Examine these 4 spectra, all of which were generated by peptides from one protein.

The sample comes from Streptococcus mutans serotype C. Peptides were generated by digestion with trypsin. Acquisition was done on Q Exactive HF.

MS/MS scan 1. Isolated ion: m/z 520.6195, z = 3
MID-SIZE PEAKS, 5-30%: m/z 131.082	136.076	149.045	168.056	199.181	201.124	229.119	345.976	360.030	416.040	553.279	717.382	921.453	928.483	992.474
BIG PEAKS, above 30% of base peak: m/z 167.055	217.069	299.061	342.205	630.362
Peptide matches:
1. IDLIIAGM[Oxidation]SPTKER, 0.99
Ions assigned:
mz,ion
630.362,y5
717.382,y6
921.453,y8
992.474,y9
553.279,y10(2+)
229.119,b2
342.205,b3
928.483,y9-CH4SO
201.124,a2

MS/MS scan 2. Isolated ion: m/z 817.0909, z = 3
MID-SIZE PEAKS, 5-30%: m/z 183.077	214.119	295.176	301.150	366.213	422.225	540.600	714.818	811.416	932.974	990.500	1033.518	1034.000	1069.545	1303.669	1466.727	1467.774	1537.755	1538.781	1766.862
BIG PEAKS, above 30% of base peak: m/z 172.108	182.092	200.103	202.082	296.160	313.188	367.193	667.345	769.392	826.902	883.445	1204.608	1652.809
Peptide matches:
1. QALASNVIDAYVSERPEALSSTK, 0.99
Ions assigned:
mz,ion
422.225,y4
1204.608,y11
1303.669,y12
1466.727,y13
1537.755,y14
769.392,y14(2+)
1652.809,y15
826.902,y15(2+)
883.445,y16(2+)
932.974,y17(2+)
1033.518,y19(2+)
200.103,b2
313.188,b3
182.092,b2-H2O
183.077,b2-NH3
295.176,b3-H2O
296.160,b3-NH3
366.213,b4-H2O
367.193,b4-NH3
667.345,b7-NH3
172.108,a2
811.416,parent-NH3(3+)
202.082,internal SN
214.119,internal NV
301.150,internal SNV

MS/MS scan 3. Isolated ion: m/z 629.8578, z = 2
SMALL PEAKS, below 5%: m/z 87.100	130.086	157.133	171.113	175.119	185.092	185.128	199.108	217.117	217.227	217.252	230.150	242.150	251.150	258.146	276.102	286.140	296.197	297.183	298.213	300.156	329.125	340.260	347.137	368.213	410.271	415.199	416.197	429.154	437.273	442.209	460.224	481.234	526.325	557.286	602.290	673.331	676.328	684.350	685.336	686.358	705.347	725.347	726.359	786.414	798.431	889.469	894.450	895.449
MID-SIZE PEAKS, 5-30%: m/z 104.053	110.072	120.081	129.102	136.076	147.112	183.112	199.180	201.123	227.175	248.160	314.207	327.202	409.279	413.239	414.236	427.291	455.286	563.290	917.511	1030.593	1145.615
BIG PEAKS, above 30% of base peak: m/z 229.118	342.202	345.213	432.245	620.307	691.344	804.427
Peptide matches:
1. IDLIIAGMSPTK, 0.99
Ions assigned:
mz,ion
147.112,y1
248.160,y2
345.213,y3
432.245,y4
563.290,y5
620.307,y6
691.344,y7
804.427,y8
917.511,y9
1030.593,y10
1145.615,y11
229.118,b2
342.202,b3
455.286,b4
129.102,y1-H2O
130.086,y1-NH3
230.150,y2-H2O
327.202,y3-H2O
414.236,y4-H2O
602.290,y6-H2O
673.331,y7-H2O
786.414,y8-H2O
437.273,b4-H2O
201.123,a2
314.207,a3
427.291,a4
157.133,internal IA-CO
171.113,internal PT-CO
185.092,internal SP
185.128,internal IA
199.108,internal PT
199.180,internal LI-CO
227.175,internal LI
242.150,internal IAG
276.102,internal GMS
286.140,internal SPT
298.213,internal IIA
340.260,internal LII
347.137,internal AGMS
104.053,Imm-M

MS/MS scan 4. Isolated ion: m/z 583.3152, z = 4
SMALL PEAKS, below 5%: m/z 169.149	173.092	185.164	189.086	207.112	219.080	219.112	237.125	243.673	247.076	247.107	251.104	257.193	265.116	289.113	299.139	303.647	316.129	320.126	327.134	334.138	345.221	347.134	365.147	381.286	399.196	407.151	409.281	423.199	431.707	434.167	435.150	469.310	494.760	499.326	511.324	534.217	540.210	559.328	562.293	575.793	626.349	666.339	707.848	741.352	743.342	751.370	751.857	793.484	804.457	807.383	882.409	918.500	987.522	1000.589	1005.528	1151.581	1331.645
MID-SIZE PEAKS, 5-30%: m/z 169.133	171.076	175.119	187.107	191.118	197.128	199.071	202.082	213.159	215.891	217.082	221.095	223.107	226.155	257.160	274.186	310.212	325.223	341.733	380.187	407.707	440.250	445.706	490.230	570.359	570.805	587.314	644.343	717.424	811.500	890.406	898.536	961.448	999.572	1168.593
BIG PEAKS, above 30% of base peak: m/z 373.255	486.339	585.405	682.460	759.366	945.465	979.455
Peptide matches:
1. KKEIAFSNSYYTSEPVLVVR, 0.99
Ions assigned:
mz,ion
175.119,y1
274.186,y2
373.255,y3
486.339,y4
243.673,y4(2+)
585.405,y5
682.460,y6
341.733,y6(2+)
811.500,y7
898.536,y8
999.572,y9
257.193,b2
499.326,b4
570.359,b5
717.424,b6
804.457,b7
918.500,b8
1005.528,b9
1168.593,b10
1331.645,b11
666.339,b11(2+)
257.160,y2-NH3
469.310,y4-NH3
793.484,y7-H2O
987.522,b9-H2O
494.760,b9-NH3(2+)
1151.581,b10-NH3
575.793,b10-H2O(2+)
707.848,b12-H2O(2+)
751.370,b13-H2O(2+)
751.857,b13-NH3(2+)
169.133,internal PV-CO
171.076,internal TS-H2O
185.164,internal VL-CO
189.086,internal TS
191.118,internal AF-CO
197.128,internal PV
199.071,internal SE-H2O
202.082,internal SN
213.159,internal VL
217.082,internal SE
219.112,internal AF
223.107,internal SY-CO
247.107,internal YT-H2O
251.104,internal SY
265.116,internal YT
289.113,internal SNS
299.139,internal YY-CO
310.212,internal PVL
327.134,internal YY
347.134,internal NSY-H2O
365.147,internal NSY
409.281,internal PVLV
Further peaks fit a co-eluting peptide: SVPKVDFGDMA, charge 2, m/z 583.28; its peaks: b2 187.107, y2 221.095, b5 511.324, y5 540.210, b6 626.349, b9 945.465, y9 979.455

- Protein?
  ABC transporter substrate-binding protein/permease (IGS65_006610, A0AAX1K1S9).

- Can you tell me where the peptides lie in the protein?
  IDLIIAGMSPTK (98-109), IDLIIAGMSPTKER (98-111), KKEIAFSNSYYTSEPVLVVR (112-131), QALASNVIDAYVSERPEALSSTK (182-204).

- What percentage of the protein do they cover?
  A total of 57 of 517 residues (11%).